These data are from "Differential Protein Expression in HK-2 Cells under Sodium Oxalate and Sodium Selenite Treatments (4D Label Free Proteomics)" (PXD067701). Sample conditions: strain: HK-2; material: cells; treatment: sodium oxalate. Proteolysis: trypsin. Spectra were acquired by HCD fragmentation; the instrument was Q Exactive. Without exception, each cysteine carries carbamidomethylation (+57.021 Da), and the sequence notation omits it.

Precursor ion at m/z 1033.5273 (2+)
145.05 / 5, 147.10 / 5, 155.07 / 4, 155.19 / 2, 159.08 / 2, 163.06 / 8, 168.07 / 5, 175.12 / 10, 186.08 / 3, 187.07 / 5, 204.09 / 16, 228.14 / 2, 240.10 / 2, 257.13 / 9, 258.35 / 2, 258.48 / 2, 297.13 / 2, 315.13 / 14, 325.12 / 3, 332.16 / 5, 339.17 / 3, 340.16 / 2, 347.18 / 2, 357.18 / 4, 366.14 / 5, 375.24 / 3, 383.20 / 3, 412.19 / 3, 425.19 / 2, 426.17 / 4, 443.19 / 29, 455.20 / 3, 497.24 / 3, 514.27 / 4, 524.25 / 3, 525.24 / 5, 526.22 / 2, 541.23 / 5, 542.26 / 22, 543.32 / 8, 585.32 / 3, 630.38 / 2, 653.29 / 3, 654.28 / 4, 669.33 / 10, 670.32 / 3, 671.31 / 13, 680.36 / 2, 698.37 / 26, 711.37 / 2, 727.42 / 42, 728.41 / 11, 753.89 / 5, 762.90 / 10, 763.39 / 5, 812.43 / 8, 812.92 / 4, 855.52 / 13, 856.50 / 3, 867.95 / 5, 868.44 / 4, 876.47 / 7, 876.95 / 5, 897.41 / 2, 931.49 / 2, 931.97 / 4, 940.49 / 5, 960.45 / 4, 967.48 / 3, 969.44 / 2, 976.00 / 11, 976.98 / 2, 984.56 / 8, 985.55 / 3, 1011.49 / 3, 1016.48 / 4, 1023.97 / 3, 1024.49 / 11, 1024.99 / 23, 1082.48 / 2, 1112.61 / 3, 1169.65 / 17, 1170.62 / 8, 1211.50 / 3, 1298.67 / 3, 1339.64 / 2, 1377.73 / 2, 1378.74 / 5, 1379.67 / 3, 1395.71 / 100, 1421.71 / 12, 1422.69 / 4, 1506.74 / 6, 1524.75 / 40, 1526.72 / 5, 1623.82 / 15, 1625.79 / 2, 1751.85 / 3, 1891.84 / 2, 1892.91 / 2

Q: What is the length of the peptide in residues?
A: Residues: 19.

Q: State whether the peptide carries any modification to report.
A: Modifications to report: none.

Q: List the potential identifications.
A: DAQQVEPEGQEKPSPATVR
Confidence in the match: very strong, 99%

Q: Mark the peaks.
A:
1395.71  y13
727.42  y7
1524.75  y14
443.19  b4
698.37  y13²⁺
1024.99  parent-NH3²⁺
542.26  b5
1169.65  y11
1623.82  y15
315.13  b3
671.31  b6
855.52  y8
976.00  y18²⁺
669.33  int. PEGQEK
762.90  y14²⁺
175.12  y1
257.13  int. QQ
543.32  y5
812.43  y15²⁺
984.56  y9
876.47  y16²⁺
1506.74  y14-H2O
525.24  b5-NH3
1378.74  y13-NH3
753.89  y14-H2O²⁺
867.95  y16-NH3²⁺
541.23  int. PEGQE
187.07  b2
940.49  y17²⁺
654.28  b6-NH3
931.97  y17-NH3²⁺
426.17  b4-NH3
514.27  a5
524.25  b5-H2O
670.32  b12²⁺
1112.61  y10
375.24  y3
653.29  b6-H2O
967.48  y18-NH3²⁺
1298.67  y12
585.32  y11²⁺
1211.50  b11
1082.48  b10
931.49  y17-H2O²⁺
297.13  b3-H2O
897.41  b8
1377.73  y13-H2O
425.19  b4-H2O
159.08  a2
1339.64  b12
228.14  int. QV

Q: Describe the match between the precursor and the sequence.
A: The deviation from the calculated m/z of 1033.5111 is +15.7 ppm.

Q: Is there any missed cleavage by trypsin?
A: Zero missed sites.

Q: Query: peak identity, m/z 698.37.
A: It is y13²⁺ at m/z 698.37: the last 13 residues (PEGQEKPSPATVR), charge 2+.